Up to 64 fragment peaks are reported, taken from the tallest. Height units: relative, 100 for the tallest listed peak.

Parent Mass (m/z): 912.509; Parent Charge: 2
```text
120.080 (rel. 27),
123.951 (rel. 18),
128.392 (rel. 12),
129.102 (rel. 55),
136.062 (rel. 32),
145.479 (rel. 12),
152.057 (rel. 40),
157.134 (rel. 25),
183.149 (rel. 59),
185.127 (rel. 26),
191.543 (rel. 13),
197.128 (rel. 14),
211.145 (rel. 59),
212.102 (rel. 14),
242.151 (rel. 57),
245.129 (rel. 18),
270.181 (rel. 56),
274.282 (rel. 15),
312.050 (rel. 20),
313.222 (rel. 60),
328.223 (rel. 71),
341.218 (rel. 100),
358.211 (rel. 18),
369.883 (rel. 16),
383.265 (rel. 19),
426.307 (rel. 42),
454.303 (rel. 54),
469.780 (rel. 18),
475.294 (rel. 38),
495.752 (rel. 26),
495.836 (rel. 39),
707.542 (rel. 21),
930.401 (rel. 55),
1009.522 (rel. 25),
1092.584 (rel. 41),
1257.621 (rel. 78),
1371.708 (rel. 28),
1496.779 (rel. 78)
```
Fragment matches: 328.22 y3 +PIV; 475.29 y4 +F; 1257.62 y10; 185.13 b2 +AI; 242.15 b3 +G; 341.22 b4 +V; 454.30 b5 +L; 1496.78 b13; 157.13 a2; 313.22 a4; 426.31 a5; 270.18 internal IGV; 358.21 internal QTK; 383.27 internal IGVL; 120.08 imm(F)
ID: AIGVLIYM[Oxidation]DQTKFPIV (90%)
Mods: oxidation on M8; Chemical formula: C86H138N18O23S; Calculated mass: 1822.9903 Da; Matched intensity: 54%; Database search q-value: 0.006; Observed mass: 1823.003 Da

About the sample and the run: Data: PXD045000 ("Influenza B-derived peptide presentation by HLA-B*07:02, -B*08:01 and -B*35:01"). The sample was prepared from Homo sapiens. Experimental condition: strain: C1R.B*35:01; material: B-lymphoblastoid cells; genotype: transfected with HLA-B*35:01; treatment: uninfected; extract: HLA class I peptides immunopurified with W6/32 antibody; fraction: pool 7. The peptides under study were measured in the absence of a protease digestion step. Analysis was carried out on Q Exactive.